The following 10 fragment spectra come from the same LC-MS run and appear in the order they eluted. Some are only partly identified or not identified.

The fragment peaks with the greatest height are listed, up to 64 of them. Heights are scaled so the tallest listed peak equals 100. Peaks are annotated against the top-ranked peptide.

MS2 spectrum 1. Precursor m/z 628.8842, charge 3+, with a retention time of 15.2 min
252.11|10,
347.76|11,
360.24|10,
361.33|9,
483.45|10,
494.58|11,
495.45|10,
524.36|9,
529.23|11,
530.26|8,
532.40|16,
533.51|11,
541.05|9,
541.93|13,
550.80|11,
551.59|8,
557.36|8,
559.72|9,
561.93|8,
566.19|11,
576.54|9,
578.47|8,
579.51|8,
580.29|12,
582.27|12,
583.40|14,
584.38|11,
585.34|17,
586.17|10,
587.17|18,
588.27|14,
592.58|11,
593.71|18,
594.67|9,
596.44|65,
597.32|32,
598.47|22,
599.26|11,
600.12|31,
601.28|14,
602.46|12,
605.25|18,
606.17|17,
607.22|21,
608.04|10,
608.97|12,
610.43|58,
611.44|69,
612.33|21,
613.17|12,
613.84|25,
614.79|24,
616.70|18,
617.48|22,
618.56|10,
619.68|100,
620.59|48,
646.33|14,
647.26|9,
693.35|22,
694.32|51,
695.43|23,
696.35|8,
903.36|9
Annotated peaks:
694.32 → y5
646.33 → b5
903.36 → b7
532.40 → b8++
596.44 → b9++
580.29 → y4-NH3
611.44 → y9-H2O++
Suggested sequence: THC[+57.0215]C[+57.0215]SPC[+57.0215]C[+57.0215]QPTC[+57.0215]C[+57.0215]R[+0.9840], 0.30; THC[+57.0215]C[+57.0215]SPC[+57.0215]C[+57.0215]Q[+0.9840]PTC[+57.0215]C[+57.0215]R, 0.05
Neutral mass: 1883.631 Da

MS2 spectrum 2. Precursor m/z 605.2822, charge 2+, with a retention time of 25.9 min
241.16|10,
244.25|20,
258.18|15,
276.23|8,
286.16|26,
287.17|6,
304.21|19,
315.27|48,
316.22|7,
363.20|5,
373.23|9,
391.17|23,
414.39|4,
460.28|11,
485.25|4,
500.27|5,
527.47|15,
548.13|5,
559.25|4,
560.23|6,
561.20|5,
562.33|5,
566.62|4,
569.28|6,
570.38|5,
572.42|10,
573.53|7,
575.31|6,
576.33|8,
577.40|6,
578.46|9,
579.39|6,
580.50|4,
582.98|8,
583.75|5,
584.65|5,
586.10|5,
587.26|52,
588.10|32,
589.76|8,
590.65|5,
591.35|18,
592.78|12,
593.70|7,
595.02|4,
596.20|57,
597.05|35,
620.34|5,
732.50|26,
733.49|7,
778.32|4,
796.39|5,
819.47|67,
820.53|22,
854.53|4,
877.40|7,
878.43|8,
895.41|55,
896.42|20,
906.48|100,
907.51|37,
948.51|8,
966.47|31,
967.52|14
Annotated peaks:
244.25 → y2
315.27 → y3
414.39 → y4
572.42 → y6
732.50 → y7
819.47 → y8
906.48 → y9
527.47 → y10++
304.21 → b2
391.17 → b3
796.39 → b7
895.41 → b8
966.47 → b9
286.16 → b2-H2O
373.23 → b3-H2O
460.28 → b4-H2O
620.34 → b5-H2O
778.32 → b7-H2O
877.40 → b8-H2O
878.43 → b8-NH3
948.51 → b9-H2O
276.23 → a2
363.20 → a3
596.20 → precursor-H2O++
733.49 → y7 isotope
820.53 → y8 isotope
896.42 → b8 isotope
907.51 → y9 isotope
967.52 → b9 isotope
Suggested sequence: [+42.0106]-NFSSC[+57.0215]SAVAPK, 0.80
Neutral mass: 1208.550 Da

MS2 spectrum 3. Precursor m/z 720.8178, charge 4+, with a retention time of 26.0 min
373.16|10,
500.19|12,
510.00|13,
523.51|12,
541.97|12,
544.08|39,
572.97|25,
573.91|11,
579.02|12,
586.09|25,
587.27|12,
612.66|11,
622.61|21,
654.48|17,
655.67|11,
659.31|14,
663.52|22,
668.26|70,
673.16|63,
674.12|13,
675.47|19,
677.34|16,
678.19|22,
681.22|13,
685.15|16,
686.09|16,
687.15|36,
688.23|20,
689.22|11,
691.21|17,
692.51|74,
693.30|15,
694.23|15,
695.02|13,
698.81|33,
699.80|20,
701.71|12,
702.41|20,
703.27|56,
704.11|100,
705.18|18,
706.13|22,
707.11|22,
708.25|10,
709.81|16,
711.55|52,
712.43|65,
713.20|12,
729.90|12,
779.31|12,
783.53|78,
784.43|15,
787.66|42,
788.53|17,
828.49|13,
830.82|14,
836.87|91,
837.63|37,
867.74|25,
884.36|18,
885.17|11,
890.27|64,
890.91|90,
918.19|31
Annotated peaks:
828.49 → y7
673.16 → y11++
787.66 → y13++
783.53 → y19+++
836.87 → y20+++
890.27 → y21+++
373.16 → b3
Suggested sequence: DPC[+57.0215]C[+57.0215]C[+57.0215]RPVTC[+57.0215]Q[+0.9840]TTVC[+57.0215]RPVTC[+57.0215]VPR, 0.35; DPC[+57.0215]C[+57.0215]C[+57.0215]RPVTC[+57.0215]QTTVC[+57.0215]R[+0.9840]PVTC[+57.0215]VPR, 0.25; DPC[+57.0215]C[+57.0215]C[+57.0215]R[+0.9840]PVTC[+57.0215]QTTVC[+57.0215]RPVTC[+57.0215]VPR, 0.20
Neutral mass: 2879.242 Da

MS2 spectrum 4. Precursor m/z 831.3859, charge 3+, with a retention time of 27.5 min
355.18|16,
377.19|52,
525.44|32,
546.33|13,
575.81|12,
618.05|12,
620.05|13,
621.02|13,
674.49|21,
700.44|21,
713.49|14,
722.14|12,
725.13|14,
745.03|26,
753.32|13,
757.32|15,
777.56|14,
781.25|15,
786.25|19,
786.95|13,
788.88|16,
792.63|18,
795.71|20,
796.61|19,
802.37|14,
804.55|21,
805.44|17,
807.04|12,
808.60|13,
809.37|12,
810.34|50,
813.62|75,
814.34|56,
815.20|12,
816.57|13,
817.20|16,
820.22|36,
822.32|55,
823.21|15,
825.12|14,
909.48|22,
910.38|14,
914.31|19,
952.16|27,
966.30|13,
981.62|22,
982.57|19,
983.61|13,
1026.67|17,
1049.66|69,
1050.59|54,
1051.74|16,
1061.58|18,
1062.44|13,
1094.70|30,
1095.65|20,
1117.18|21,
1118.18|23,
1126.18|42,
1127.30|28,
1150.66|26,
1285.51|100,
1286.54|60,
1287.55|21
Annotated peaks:
546.33 → y4
674.49 → y5
1049.66 → y8
525.44 → y8++
1150.66 → y9
914.31 → y15++
1061.58 → y18++
1126.18 → y19++
377.19 → b7++
981.62 → b9
1094.70 → b10
713.49 → b13-H2O++
1050.59 → y8 isotope
1095.65 → b10 isotope
Suggested sequence: IQEASHSQ[+0.9840]VLTM[+15.9949]TPDYQSHFR, 0.95
Elemental formula: C107H162N30O37S
Calculated mass: 2491.1438 Da
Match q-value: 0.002
Neutral mass: 2491.136 Da

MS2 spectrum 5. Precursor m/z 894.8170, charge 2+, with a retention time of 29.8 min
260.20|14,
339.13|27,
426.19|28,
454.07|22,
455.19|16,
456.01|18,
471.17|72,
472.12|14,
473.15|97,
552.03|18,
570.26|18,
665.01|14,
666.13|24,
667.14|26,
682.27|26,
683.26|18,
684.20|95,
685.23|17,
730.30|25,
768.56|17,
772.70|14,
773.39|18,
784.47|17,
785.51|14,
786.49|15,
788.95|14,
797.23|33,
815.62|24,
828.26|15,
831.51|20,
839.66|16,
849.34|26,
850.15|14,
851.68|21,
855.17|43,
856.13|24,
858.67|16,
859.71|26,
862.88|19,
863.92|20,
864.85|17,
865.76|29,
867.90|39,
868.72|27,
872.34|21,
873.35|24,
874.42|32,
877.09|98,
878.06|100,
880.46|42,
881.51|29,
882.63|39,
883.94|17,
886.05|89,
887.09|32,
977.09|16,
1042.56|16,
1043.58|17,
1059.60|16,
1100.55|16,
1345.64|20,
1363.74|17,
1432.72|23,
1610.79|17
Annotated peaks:
339.13 → y2
426.19 → y3
570.26 → y5
730.30 → y6
1100.55 → y9
786.49 → b6
1059.60 → b8
1363.74 → b11
1610.79 → b13
872.34 → y7-H2O
768.56 → b6-H2O
1345.64 → b11-H2O
1432.72 → b12-H2O
552.03 → b4 or y5-H2O
886.05 → precursor-H2O++
Suggested sequence: [+42.0106]-TTC[+57.0215]FHPIC[+57.0215]C[+57.0215]GSSC[+57.0215]C[+57.0215], 0.80
Neutral mass: 1787.619 Da

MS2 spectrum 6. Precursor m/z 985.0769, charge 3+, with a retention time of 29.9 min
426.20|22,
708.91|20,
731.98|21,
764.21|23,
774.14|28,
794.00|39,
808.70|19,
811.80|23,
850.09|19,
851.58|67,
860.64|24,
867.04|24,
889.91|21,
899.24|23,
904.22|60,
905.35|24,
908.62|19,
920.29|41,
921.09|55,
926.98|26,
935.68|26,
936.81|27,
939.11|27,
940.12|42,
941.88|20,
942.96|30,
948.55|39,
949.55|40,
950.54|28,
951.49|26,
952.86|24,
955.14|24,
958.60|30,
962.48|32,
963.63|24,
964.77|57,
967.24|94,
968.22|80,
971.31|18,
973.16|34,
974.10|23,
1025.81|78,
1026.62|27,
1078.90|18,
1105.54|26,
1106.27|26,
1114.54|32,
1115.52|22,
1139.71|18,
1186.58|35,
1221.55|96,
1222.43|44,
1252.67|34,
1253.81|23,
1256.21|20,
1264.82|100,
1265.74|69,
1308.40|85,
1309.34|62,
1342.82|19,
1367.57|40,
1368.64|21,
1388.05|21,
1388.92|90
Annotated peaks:
426.20 → y3
904.22 → y7
1114.54 → y9
1367.57 → y11
764.21 → y12++
851.58 → y14++
1139.71 → b9
1252.67 → b10
794.00 → b13++
920.29 → b15++
1025.81 → b17++
1105.54 → b18++
1264.82 → b21++
1308.40 → b22++
1388.05 → b23++
905.35 → y7 isotope
1115.52 → y9 isotope
1253.81 → b10 isotope
1368.64 → y11 isotope
Suggested sequence: TTC[+57.0215]YRPTC[+57.0215]VISSC[+57.0215]PRPLC[+57.0215]C[+57.0215]ASSC[+57.0215]C[+57.0215], 0.85
Elemental formula: C115H189N37O40S7
Calculated mass: 2952.1938 Da
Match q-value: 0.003
Neutral mass: 2952.209 Da
Cleavage: one end was not made by the enzyme

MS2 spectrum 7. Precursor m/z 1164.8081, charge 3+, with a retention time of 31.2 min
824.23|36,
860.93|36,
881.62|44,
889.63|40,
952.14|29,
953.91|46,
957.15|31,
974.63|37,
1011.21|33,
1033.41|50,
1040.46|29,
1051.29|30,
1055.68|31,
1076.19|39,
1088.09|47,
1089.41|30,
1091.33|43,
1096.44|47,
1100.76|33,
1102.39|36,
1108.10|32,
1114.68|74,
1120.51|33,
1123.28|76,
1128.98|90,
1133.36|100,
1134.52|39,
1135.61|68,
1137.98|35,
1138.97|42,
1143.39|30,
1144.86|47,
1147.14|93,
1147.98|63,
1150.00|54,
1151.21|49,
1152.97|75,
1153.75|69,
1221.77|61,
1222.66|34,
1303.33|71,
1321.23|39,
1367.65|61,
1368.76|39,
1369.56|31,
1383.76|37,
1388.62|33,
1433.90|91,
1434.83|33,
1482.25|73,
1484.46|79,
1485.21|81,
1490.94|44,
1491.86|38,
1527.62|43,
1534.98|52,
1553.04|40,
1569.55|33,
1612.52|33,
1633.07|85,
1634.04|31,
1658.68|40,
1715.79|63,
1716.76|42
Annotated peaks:
1114.68 → y9
1367.65 → y11
1527.62 → y12
1715.79 → y14
1143.39 → y19++
1221.77 → y20++
1303.33 → y21++
1433.90 → y23++
1484.46 → y24++
1553.04 → y25++
1633.07 → y26++
889.63 → b14++
1490.94 → b24++
1368.76 → y11 isotope
1716.76 → y14 isotope
Suggested sequence: [+42.0106]-VSC[+57.0215]HTTC[+57.0215]YRPTC[+57.0215]VISTC[+57.0215]PRPLC[+57.0215]C[+57.0215]ASSC[+57.0215]C[+57.0215], 0.35
Neutral mass: 3491.402 Da

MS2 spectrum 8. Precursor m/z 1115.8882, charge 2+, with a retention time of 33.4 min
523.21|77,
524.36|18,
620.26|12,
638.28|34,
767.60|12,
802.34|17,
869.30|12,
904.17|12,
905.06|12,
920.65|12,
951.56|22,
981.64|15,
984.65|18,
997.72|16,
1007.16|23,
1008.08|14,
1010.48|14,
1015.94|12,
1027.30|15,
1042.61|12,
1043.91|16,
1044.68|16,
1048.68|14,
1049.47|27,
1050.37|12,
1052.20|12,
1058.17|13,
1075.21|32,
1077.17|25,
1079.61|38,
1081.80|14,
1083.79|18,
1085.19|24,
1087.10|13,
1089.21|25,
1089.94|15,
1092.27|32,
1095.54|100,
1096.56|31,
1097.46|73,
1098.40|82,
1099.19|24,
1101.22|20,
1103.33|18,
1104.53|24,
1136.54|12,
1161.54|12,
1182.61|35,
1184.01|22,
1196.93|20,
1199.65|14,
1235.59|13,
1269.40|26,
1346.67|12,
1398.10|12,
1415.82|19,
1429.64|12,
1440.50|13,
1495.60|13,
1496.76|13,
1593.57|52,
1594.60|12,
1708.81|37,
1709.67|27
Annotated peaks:
523.21 → y4
802.34 → y6
1049.47 → y8
1593.57 → y13
638.28 → b5
1095.54 → b9
1182.61 → b10
1429.64 → b12
1708.81 → b14
620.26 → b5-H2O
524.36 → y4 isotope
1050.37 → y8 isotope
1096.56 → b9 isotope
1594.60 → y13 isotope
1709.67 → b14 isotope
Suggested sequence: TTC[+57.0215]FQPTC[+57.0215]VSSC[+57.0215]C[+47.9847]QPSC[+57.0215]C[+57.0215], 0.40
Neutral mass: 2229.762 Da

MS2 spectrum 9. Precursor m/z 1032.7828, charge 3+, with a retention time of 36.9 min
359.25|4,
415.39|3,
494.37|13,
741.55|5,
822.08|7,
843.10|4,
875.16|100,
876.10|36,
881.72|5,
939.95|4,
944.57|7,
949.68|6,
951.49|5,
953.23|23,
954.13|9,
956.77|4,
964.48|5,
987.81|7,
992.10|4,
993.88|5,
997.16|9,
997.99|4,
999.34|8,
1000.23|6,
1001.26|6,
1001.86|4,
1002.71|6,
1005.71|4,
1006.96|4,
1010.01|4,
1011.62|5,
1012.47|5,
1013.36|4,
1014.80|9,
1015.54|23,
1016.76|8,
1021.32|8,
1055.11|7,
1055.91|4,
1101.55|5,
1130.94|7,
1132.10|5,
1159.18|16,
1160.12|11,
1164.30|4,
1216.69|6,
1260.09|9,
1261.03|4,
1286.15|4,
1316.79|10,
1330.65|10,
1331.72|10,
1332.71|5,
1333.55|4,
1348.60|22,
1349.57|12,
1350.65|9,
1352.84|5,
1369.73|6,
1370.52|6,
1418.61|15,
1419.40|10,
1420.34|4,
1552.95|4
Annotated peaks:
359.25 → y3
415.39 → y7++
494.37 → y9++
875.16 → y16++
953.23 → y17++
1055.11 → y19++
1159.18 → y21++
999.34 → y27+++
1348.60 → b12
1369.73 → b25++
1330.65 → b12-H2O
997.16 → b18-H2O++
1331.72 → b12-H2O isotope
1349.57 → b12 isotope
Suggested sequence: TC[+57.0215]GFNSIGC[+47.9847]GFRPGNFSC[+57.0215]VSAC[+57.0215]GPRPSR, 0.40
Neutral mass: 3095.327 Da

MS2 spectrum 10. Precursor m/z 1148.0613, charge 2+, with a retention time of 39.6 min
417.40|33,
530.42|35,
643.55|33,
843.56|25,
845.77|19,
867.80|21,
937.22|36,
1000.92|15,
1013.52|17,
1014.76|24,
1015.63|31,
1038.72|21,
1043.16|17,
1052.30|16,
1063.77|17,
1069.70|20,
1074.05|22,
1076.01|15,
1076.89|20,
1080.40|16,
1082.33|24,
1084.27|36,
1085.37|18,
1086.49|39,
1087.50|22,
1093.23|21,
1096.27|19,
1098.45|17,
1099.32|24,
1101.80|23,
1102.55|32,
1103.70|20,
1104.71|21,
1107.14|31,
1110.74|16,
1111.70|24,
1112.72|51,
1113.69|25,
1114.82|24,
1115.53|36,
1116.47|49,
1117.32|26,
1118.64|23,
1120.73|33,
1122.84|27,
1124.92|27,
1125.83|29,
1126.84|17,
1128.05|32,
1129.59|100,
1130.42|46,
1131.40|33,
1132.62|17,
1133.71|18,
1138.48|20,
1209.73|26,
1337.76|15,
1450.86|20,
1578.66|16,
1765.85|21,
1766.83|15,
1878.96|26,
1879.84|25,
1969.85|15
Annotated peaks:
417.40 → y3
530.42 → y4
643.55 → y5
843.56 → y7
1122.84 → y9
1209.73 → y10
1337.76 → y11
1450.86 → y12
1084.27 → y19++
1086.49 → b10
1765.85 → b16
1878.96 → b17
1104.71 → y9-H2O
1069.70 → b10-NH3
1087.50 → b10 isotope
1766.83 → b16 isotope
1879.84 → b17 isotope
Suggested sequence: QVVSSSEQLQSC[+47.9847]QAEIIELR, 0.85
Elemental formula: C93H159N27O38S
Calculated mass: 2294.1060 Da
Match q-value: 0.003
Neutral mass: 2294.108 Da

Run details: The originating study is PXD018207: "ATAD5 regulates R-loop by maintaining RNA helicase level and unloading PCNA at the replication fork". Organism: Homo sapiens. The sample: strain: HEK293T; material: nuclear extract; extract: Strep-Tactin pull-down. For digestion, trypsin was used. Spectra were acquired by CID fragmentation; the instrument was Orbitrap Fusion Lumos. Expect fragment mass errors of up to 0.5 m/z.